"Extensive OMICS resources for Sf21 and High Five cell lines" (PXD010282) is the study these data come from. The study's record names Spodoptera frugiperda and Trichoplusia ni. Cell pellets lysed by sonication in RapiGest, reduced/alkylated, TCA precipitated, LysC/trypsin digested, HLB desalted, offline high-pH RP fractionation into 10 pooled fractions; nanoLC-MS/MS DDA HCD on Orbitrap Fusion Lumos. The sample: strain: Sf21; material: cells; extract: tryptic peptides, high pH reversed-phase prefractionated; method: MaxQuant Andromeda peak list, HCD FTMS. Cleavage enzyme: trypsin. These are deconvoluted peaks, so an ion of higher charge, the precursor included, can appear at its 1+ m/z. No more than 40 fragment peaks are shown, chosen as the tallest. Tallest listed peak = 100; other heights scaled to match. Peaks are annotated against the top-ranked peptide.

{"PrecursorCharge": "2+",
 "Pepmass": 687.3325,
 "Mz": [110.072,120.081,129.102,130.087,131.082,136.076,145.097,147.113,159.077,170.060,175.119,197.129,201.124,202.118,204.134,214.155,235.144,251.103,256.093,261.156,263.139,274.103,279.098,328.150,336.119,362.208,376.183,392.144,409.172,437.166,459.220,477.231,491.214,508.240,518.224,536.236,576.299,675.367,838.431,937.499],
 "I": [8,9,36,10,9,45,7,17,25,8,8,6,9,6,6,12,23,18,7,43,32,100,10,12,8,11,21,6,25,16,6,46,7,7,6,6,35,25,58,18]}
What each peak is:
147.113,y1 +K
204.134,y2 +G
261.156,y3 +G
376.183,y4 +D
477.231,y5 +T
576.299,y6 +V
675.367,y7 +V
838.431,y8 +Y
937.499,y9 +V
159.077,b2 +TG
274.103,b3 +D
437.166,b4 +Y
536.236,b5 +V
129.102,y1-18
130.087,y1-17
459.220,y5-18
256.093,b3-18
518.224,b5-18
131.082,a2
409.172,a4
508.240,a5
201.124,int(VT)
235.144,int(YV-28)
251.103,int(DY-28)
263.139,int(YV)
279.098,int(DY)
336.119,int(GDY)
362.208,int(VYV)
136.076,immonium Y
Sequence: TGDYVYVVTDGGK (confidence 99%)
Chemical formula: C61H92N14O22
Share of listed intensity explained: 88%
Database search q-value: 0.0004
Observed mass: 1372.650 Da